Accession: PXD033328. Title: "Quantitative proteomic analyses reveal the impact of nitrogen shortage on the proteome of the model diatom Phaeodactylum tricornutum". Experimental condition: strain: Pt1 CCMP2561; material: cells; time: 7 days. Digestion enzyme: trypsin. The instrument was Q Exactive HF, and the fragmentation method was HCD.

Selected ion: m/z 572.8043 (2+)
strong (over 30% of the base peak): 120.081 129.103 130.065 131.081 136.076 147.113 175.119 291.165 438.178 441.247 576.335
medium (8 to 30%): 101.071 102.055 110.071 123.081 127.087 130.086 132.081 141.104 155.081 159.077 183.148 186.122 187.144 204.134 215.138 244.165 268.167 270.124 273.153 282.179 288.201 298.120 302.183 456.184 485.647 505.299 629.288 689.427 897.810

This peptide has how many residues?
Its length is 11 residues.

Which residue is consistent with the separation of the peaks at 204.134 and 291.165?
The step is 87.031; serine (S) has residue mass 87.032 and matches it.

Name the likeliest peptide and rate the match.
1. [Gln->pyro-Glu]-QWGTLATISGK (99%)

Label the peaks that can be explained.
101.071 (Imm-Q), 129.103 (y1-H2O), 130.086 (y1-NH3), 147.113 (y1), 186.122 (y2-H2O), 204.134 (y2), 270.124 (a2), 273.153 (y3-H2O), 291.165 (y3), 298.120 (b2), 438.178 (b4-H2O), 456.184 (b4), 505.299 (y5), 576.335 (y6), 689.427 (y7)

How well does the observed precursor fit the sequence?
Error +1.4 ppm vs. calculated m/z 572.8035.

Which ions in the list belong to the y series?
y1, y2, y3, y5, y6 and y7.